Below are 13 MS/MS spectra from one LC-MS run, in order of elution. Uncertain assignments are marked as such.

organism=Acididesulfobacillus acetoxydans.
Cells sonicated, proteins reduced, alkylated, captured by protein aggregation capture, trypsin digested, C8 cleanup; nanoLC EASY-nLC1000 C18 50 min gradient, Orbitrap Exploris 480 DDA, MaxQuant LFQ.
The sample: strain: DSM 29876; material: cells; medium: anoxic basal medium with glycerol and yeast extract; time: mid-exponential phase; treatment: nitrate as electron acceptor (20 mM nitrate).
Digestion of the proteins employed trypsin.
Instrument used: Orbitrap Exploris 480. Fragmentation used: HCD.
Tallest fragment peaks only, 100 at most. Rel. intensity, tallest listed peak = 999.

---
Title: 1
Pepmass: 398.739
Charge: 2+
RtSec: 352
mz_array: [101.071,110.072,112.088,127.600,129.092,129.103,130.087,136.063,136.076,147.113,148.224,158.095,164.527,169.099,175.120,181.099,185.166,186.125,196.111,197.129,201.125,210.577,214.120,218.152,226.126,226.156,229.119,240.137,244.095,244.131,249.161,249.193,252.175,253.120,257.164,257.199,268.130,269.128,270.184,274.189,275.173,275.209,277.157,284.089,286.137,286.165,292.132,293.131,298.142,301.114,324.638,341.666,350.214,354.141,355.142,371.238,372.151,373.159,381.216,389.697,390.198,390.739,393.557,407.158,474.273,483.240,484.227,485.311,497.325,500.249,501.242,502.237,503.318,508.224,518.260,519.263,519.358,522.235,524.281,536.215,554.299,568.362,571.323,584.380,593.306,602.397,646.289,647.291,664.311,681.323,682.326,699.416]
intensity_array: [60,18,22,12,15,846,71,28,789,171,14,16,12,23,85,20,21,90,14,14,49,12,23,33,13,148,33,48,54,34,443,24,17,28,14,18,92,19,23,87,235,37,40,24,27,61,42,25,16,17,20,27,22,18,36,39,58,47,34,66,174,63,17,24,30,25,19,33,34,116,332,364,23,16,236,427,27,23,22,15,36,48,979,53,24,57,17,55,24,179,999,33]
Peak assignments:
ion	m/z
y1	147.113
y4	497.325
y4^2+	249.161
y5	568.362
b2	229.119
b5^2+	277.157
y1-H2O	129.103
y1-NH3	130.087
y2-H2O	226.156
a2	201.125
immonium R-NH3	112.088
Peptide: DLAPRPK [probable]
Modified residues: none; Monoisotopic mass: 795.4603 Da; From protein: tRNA (guanine-N(1)-)-methyltransferase (trmD, A0A8S0X0Q5); Location: 255-261; Neutral mass: 795.463 Da; Residues the ladder does not order: D1-L2, P4-R5

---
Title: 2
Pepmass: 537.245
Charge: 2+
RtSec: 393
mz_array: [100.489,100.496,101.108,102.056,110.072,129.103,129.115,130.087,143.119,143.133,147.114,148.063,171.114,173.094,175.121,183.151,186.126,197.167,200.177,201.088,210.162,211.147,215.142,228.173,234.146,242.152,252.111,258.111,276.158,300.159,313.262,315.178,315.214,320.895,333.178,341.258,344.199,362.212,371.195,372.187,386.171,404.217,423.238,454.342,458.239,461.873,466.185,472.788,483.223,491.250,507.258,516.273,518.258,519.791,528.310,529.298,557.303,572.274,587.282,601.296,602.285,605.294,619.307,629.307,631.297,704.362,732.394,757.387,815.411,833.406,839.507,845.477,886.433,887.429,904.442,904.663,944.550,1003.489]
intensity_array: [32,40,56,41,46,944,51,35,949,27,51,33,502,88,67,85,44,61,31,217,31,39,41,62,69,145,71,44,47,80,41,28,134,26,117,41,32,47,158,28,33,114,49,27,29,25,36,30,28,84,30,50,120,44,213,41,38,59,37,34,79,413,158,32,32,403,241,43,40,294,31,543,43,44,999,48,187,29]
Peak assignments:
ion	m/z
y1	175.121
y4	516.273
y5	631.297
y8	887.429
b3	258.111
a1	102.056
immonium H	110.072
immonium R	129.115
Peptide: EGAANDFGHR [probable]
Modified residues: none; Monoisotopic mass: 1072.4686 Da; From protein: Chaperone protein HtpG (htpG, A0A8S0XBU3); Location: 371-380; Neutral mass: 1072.475 Da; Residues the ladder does not order: E1-G2, A4-N5, F7-H9
Probable co-eluting peptide: AVAEVSNAGKE, charge 2, m/z 537.78; its peaks: y1 148.063, b2 171.114, b3 242.152, y2 276.158, y3 333.178, b4 371.195, y4 404.217, y5 518.258, y6 605.294, y7 704.362, y8 833.406, y9 904.442

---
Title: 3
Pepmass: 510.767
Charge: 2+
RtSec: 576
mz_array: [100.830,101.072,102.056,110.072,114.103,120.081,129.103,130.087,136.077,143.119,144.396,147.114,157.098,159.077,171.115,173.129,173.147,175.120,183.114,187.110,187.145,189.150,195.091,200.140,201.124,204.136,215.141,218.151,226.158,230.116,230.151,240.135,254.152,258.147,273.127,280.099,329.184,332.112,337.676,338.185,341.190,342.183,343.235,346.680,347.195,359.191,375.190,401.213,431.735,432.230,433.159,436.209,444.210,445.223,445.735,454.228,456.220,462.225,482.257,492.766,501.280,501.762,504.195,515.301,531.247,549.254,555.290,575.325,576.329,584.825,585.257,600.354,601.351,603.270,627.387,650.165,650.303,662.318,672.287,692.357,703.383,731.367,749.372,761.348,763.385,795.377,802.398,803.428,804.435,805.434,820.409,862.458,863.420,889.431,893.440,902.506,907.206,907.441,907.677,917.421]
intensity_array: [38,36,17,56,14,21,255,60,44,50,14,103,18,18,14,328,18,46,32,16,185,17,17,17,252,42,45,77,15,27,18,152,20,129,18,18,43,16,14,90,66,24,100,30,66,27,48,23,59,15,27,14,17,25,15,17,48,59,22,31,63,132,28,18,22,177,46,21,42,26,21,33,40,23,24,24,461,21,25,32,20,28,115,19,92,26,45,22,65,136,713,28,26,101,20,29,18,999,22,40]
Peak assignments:
ion	m/z
y1	147.114
y2	218.151
y3	347.195
y4	462.225
y5	549.254
y6	650.303
y7	763.385
y8	820.409
y9	907.441
y9^2+	454.228
b2	201.124
b3	258.147
y1-H2O	129.103
y1-NH3	130.087
y2-H2O	200.140
y3-H2O	329.184
y4-H2O	444.210
y5-H2O	531.247
y8-H2O	802.398
y9-H2O	889.431
y9-H2O^2+	445.223
b2-H2O	183.114
b3-H2O	240.135
a2	173.129
a3	230.151
parent-H2O^2+	501.762
int GL-CO	143.119
int GL	171.115
int LT-CO	187.145
int LT	215.141
int SDE	332.112
int TSDE	433.159
immonium E	102.056
Peptide: ISGLTSDEAK [confident]
Modified residues: none; Monoisotopic mass: 1019.5135 Da; From protein: Ribonuclease Y (rny, A0A8S0WH74); Location: 143-152; Neutral mass: 1019.519 Da; Residues the ladder does not order: none

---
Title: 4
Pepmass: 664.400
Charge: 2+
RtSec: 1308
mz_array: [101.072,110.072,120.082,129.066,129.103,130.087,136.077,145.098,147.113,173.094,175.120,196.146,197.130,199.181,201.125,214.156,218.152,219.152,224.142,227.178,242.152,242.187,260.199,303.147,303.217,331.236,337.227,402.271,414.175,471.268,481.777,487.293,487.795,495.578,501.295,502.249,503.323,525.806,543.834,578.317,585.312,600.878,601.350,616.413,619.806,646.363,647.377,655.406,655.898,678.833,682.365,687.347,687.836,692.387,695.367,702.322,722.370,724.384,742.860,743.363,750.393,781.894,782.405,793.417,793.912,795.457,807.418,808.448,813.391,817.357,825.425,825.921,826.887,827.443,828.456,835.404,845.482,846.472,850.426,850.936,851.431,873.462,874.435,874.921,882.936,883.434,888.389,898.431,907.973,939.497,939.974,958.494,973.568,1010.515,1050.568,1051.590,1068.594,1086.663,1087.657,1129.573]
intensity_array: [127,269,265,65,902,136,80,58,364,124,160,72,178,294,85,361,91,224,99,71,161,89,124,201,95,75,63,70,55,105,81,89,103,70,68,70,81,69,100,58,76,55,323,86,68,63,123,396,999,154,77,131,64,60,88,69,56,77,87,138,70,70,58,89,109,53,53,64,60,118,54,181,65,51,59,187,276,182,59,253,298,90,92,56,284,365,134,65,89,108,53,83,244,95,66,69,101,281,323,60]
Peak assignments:
ion	m/z
y1	147.113
y2	260.199
y3	331.236
y4	402.271
y5	503.323
y6	616.413
y8	845.482
y9	973.568
y9^2+	487.293
y10	1086.663
y10^2+	543.834
b2	242.152
y1-H2O	129.103
y1-NH3	130.087
y2-H2O	242.187
y8-NH3	828.456
b2-H2O	224.142
b3-H2O	337.227
b6-NH3	695.367
b10-NH3	1051.590
b10-H2O^2+	525.806
a1	101.072
a2	214.156
parent-H2O^2+	655.406
parent-NH3^2+	655.898
y9^2+ iso1	487.795
y10 iso1	1087.657
Peptide: QILKNDLTAALK [probable]
Modified residues: none; Monoisotopic mass: 1326.7871 Da; From protein: Coat F domain (DEACI_0531, A0A8S0W716); Location: 49-60; Neutral mass: 1326.785 Da; Residues the ladder does not order: Q1-I2, N5-D6

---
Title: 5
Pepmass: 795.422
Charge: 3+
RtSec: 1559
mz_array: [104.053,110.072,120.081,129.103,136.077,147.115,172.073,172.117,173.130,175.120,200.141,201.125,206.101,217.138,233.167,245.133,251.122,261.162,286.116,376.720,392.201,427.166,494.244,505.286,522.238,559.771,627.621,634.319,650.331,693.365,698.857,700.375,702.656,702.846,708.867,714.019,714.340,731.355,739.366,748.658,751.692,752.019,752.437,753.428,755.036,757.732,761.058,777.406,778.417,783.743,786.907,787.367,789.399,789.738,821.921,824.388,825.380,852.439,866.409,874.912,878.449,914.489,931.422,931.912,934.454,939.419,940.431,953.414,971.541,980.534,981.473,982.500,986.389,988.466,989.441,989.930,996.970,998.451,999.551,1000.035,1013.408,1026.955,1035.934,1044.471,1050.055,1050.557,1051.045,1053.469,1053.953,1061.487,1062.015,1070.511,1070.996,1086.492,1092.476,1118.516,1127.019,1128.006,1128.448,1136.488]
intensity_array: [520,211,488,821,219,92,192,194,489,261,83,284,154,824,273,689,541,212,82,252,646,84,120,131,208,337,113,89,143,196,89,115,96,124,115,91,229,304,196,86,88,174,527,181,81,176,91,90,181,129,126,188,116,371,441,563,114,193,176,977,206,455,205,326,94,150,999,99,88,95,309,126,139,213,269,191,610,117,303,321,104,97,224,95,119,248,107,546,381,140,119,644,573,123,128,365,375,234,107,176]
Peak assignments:
ion	m/z
y1	175.120
y6	739.366
y7	852.439
y8	981.473
y9	1118.516
y9^2+	559.771
y12^2+	708.867
y14^2+	821.921
y16^2+	914.489
y18^2+	999.551
y19^2+	1050.055
y19^3+	700.375
b2	172.073
b3	286.116
y5-H2O	634.319
b14-H2O^2+	693.365
parent-H2O^3+	789.399
parent-NH3^3+	789.738
immonium H	110.072
immonium F	120.081
y19^2+ iso1	1050.557
Peptide: NGNTGIGKPEGLKHELSGFWSR [probable]
Modified residues: none; Monoisotopic mass: 2383.2033 Da; From protein: Endoribonuclease YoeB (DEACI_1623, A0A8S0X4P7); Location: 37-58; Neutral mass: 2383.244 Da; Residues the ladder does not order: N1-G2, G5-I6, G7-K8, P9-E10, G11-K13, S17-S21

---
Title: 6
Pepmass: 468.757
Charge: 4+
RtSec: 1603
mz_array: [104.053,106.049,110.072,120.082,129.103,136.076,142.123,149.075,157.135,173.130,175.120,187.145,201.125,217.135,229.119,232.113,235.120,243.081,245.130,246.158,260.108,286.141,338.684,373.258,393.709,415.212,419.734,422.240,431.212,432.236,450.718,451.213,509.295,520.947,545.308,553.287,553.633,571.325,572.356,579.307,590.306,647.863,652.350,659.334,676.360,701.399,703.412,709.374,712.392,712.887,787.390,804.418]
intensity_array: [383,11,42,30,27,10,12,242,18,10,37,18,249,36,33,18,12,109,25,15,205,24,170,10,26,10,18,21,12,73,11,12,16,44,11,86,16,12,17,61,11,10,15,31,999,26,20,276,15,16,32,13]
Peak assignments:
ion	m/z
y1	175.120
y5	572.356
y6	701.399
y7^2+	419.734
y11^2+	647.863
y12^2+	712.392
y13^3+	520.947
a2	187.145
immonium H	110.072
Peptide: LTPHETLELHELLGNR [probable]
Modified residues: none; Monoisotopic mass: 1870.9901 Da; From protein: Uncharacterized protein (DEACI_0532, A0A8S0X3Q8); Location: 8-23; Neutral mass: 1870.999 Da; Residues the ladder does not order: L1-P3, T6-L9, L12-N15
Probable co-eluting peptide: MQPFWAR, charge 2, m/z 468.23; its peaks: y2 246.158, b2 260.108, y3 432.236, y4 579.307, y5 676.360, y6 804.418

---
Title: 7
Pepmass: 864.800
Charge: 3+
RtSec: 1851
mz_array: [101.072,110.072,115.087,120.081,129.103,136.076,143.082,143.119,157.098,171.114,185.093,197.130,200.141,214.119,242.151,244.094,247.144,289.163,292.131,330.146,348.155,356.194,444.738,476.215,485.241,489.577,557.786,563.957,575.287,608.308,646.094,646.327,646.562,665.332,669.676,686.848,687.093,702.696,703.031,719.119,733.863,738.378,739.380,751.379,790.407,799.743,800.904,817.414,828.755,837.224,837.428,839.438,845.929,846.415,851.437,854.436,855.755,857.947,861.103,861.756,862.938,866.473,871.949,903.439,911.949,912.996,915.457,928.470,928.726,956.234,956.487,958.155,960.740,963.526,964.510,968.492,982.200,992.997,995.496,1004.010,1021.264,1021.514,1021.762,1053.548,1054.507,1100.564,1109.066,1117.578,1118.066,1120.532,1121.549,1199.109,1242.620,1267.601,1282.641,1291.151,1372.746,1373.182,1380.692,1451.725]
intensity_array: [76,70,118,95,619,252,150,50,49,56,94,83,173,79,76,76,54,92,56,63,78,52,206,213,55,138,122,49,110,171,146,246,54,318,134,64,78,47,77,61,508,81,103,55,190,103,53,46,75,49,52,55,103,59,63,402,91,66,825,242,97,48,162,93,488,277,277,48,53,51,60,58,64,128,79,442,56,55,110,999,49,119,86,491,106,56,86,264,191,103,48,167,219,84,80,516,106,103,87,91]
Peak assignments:
ion	m/z
y17^2+	912.996
y18^2+	963.526
b2	171.114
b13	1380.692
y1-H2O	129.103
y7-H2O	739.380
b11-H2O	1100.564
a2	143.119
immonium H	110.072
immonium F	120.081
immonium Y	136.076
Peptide: VASYFVTPGPVVYIVDKDGHVTTK [possible]
Neutral mass: 2591.378 Da
Probable co-eluting peptide: AAVNEQTYKDFLAKYPSYQVALDQLHNTPENRVTEGGR, charge 5, m/z 865.44; its peaks: b2 143.082, b3 242.151, y3 289.163, b4 356.194, b10 1120.532, b11 1267.601, b13 1451.725

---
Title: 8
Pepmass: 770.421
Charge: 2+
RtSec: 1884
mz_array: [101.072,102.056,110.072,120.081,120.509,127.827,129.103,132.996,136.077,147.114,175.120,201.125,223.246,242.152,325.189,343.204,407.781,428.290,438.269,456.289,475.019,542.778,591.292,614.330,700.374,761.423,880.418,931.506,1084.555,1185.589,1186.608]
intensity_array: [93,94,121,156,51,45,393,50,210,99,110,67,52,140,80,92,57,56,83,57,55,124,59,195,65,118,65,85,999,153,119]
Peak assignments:
ion	m/z
y1	175.120
y5	614.330
y9	1084.555
y9^2+	542.778
y10	1185.589
b3	242.152
b5	456.289
b5-H2O	438.269
a2	101.072
a5	428.290
parent-H2O^2+	761.423
immonium E	102.056
Peptide: AGLLTPMELPENVR [probable]
Modified residues: none; Monoisotopic mass: 1538.8127 Da; From protein: DGTPase (DEACI_1290, A0A8S0W5T7); Location: 230-243; Neutral mass: 1538.827 Da; Residues the ladder does not order: A1-L3, P6-L9, P10-V13

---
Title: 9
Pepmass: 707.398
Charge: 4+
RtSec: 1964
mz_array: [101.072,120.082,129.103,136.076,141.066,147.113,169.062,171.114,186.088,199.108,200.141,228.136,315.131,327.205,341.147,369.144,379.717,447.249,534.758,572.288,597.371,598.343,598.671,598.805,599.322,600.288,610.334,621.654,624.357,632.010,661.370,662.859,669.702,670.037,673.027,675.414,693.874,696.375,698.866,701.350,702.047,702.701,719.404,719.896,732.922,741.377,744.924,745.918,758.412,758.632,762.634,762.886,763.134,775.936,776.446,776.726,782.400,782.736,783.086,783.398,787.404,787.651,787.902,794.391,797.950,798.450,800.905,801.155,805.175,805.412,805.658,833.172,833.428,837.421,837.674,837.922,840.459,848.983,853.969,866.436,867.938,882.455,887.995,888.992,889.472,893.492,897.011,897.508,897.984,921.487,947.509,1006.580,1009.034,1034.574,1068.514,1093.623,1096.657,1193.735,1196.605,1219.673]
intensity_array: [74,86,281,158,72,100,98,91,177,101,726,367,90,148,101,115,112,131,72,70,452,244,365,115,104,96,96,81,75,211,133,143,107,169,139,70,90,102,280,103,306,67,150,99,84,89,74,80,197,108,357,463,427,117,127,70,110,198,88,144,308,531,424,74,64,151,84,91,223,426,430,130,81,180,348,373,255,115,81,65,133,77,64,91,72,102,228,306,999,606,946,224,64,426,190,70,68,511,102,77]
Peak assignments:
ion	m/z
y1	147.113
y11	1193.735
y11^2+	597.371
y13^2+	675.414
y15^2+	797.950
y17^2+	897.011
y17^3+	598.343
b5	661.370
b6	758.412
b6^2+	379.717
b7	921.487
b8	1034.574
y1-H2O	129.103
y17-H2O^2+	887.995
a7	893.492
a8	1006.580
immonium Q	101.072
immonium Y	136.076
y17^2+ iso1	897.508
Peptide: YVRLEPYIPTMNGVPPLKAQEIGLK [probable]
Modified residues: none; Monoisotopic mass: 2825.5514 Da; From protein: 2Fe-2S ferredoxin-type iron-sulfur binding domain protein (DEACI_1302, A0A8S0WPD4); Location: 316-340; Neutral mass: 2825.563 Da; Residues the ladder does not order: Y1-E5, P9-T10, M11-N12, G13-V14, P15-L24
Probable co-eluting peptide: NLVDELIKKGEEEHQALR, charge 3, m/z 707.72; its peaks: b2 228.136, b3 327.205, y5 624.357, y9 1068.514, y10 1196.605

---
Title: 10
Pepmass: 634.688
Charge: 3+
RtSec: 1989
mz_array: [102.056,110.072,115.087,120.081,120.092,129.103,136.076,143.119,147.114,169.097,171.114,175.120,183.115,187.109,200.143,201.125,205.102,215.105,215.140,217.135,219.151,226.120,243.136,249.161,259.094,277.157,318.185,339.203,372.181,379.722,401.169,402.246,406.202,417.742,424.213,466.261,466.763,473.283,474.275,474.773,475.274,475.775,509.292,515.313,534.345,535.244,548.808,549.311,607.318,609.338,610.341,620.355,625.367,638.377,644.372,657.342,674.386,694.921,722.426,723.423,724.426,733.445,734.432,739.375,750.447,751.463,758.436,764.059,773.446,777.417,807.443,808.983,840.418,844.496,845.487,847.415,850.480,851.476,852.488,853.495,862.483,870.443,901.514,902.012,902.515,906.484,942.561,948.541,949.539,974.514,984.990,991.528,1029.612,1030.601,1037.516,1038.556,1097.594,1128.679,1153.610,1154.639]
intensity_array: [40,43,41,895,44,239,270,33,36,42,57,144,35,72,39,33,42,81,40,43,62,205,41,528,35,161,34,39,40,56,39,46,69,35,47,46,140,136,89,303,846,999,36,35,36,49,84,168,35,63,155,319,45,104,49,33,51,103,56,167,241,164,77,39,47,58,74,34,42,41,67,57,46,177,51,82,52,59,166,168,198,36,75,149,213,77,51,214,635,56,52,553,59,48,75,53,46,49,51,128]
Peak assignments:
ion	m/z
y1	175.120
y4	534.345
y6	758.436
y6^2+	379.722
y8	942.561
b7	847.415
b7^2+	424.213
b11-H2O^2+	607.318
immonium H	110.072
immonium F	120.081
Peptide: FRQDSVNLALSHLFVR [probable]
Modified residues: none; Monoisotopic mass: 1901.0272 Da; From protein: Nuclease SbcCD subunit D (sbcD, A0A8S0WEC3); Location: 193-208; Neutral mass: 1901.042 Da; Residues the ladder does not order: F1-N7, A9-L10, S11-H12, L13-V15
Probable co-eluting peptide: YIEELFALNR, charge 2, m/z 634.34; its peaks: b2 277.157, b3 406.202, b4 535.244, y5 620.355, y6 733.445, y7 862.483, y8 991.528

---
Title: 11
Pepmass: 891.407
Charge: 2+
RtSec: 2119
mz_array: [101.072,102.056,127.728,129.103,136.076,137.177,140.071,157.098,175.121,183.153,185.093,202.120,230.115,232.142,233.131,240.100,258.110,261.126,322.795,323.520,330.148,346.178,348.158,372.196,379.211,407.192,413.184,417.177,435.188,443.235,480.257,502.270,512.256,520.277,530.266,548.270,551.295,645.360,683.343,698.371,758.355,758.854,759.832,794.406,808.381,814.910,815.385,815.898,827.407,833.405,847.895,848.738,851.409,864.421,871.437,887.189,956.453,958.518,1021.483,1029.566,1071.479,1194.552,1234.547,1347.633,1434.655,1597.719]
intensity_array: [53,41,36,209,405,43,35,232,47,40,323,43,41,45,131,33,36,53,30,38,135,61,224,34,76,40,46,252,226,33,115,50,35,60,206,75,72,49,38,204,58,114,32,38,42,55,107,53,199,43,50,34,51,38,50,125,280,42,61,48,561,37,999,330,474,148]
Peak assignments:
ion	m/z
y1	175.121
y2	232.142
y3	379.211
y4	480.257
y5	551.295
y6	698.371
y7	827.407
y8	956.453
y9	1071.479
y10	1234.547
y11	1347.633
y12	1434.655
y13	1597.719
y14^2+	847.895
b2	185.093
b3	348.158
b4	435.188
b5	548.270
b3-H2O	330.148
b4-H2O	417.177
b5-H2O	530.266
a2	157.098
a4	407.192
a5	520.277
int PY-CO	233.131
int PY	261.126
immonium E	102.056
immonium Y	136.076
Peptide: SPYSLYDEEFATFGR [confident]
Modified residues: none; Monoisotopic mass: 1780.7944 Da; From protein: Argininosuccinate synthase (argG, A0A8S0VW08); Location: 354-368; Neutral mass: 1780.799 Da; Residues the ladder does not order: none

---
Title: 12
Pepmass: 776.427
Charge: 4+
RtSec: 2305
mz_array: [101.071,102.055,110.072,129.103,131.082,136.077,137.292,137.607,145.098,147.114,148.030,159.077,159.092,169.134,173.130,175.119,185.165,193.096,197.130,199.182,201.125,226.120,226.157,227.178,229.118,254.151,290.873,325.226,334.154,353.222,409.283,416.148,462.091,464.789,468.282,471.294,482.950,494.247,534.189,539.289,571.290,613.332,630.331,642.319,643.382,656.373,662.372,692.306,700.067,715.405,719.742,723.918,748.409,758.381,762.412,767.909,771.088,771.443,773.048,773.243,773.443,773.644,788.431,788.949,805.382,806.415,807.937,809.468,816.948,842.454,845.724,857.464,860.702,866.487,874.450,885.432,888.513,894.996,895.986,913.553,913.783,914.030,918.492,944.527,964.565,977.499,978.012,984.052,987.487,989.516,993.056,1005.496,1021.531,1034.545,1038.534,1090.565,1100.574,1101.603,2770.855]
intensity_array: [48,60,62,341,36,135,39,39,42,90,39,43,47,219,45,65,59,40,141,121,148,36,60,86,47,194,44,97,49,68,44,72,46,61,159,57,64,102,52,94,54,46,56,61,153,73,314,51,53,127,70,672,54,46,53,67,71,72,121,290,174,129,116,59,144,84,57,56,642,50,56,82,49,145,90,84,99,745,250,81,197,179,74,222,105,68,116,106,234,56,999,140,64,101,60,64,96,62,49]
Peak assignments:
ion	m/z
y1	175.119
y3	468.282
y13^2+	723.918
y13^3+	482.950
y14^2+	788.431
y15^2+	816.948
y16^2+	866.487
y17^2+	894.996
y18^2+	944.527
y19^2+	993.056
y19^3+	662.372
y20^3+	700.067
b2	227.178
b6	642.319
b7	805.382
b9	1005.496
y13-NH3^2+	715.405
y15-H2O^2+	807.937
y16-H2O^2+	857.464
y19-H2O^2+	984.052
b9-H2O	987.487
b10-H2O	1100.574
a2	199.182
a9	977.499
int PV-CO	169.134
int IS-CO	173.130
int PV	197.130
int IS	201.125
int PVG	254.151
int PVGV	353.222
int QDGD	416.148
int PVGVGE	539.289
immonium Q	101.071
immonium E	102.055
immonium H	110.072
immonium Y	136.077
Peptide: LIQDGDYISIPVGVGEPPALLTALSDHRR [probable]
Modified residues: none; Monoisotopic mass: 3101.6509 Da; From protein: 4-hydroxybutyrate coenzyme A transferase (DEACI_1118, A0A8S0Y2A6); Location: 21-49; Neutral mass: 3101.679 Da; Residues the ladder does not order: Q3-D6, I8-S9, P17-D26, H27-R28

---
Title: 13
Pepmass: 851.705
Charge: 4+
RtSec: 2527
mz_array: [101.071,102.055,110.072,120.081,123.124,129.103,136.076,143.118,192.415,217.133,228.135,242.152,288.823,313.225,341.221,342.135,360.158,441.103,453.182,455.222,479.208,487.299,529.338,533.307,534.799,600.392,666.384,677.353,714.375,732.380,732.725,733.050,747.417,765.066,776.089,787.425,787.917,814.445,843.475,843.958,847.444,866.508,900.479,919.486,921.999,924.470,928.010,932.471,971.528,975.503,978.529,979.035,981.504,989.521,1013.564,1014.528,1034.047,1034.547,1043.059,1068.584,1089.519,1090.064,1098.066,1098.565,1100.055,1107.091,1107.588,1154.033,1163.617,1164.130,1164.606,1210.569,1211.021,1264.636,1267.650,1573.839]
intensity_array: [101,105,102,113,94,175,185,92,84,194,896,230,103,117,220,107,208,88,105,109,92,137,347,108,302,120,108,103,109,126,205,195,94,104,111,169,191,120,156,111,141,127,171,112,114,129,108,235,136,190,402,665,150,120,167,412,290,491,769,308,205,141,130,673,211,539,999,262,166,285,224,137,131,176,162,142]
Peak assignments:
ion	m/z
y5	533.307
y8	843.475
y9	900.479
y10	971.528
y11	1068.584
y11^2+	534.799
y14^2+	714.375
b4	453.182
b17^2+	932.471
parent-NH3^4+	847.444
immonium E	102.055
immonium H	110.072
immonium F	120.081
Peptide: DAEHILDEIGITVNKNTIPFDPAGPNVTSGIR [probable]
Modified residues: none; Monoisotopic mass: 3402.7419 Da; From protein: Serine hydroxymethyltransferase (glyA, A0A8S0W6D0); Location: 330-361; Neutral mass: 3402.791 Da; Residues the ladder does not order: D1-H4, I5-T17, P19-D21, P25-V27, T28-R32
Probable co-eluting peptide: GGLLQETEQDLLDKFSLHPLATK, charge 3, m/z 851.80; its peaks: b3 228.135, b4 341.221, y5 529.338, y8 866.508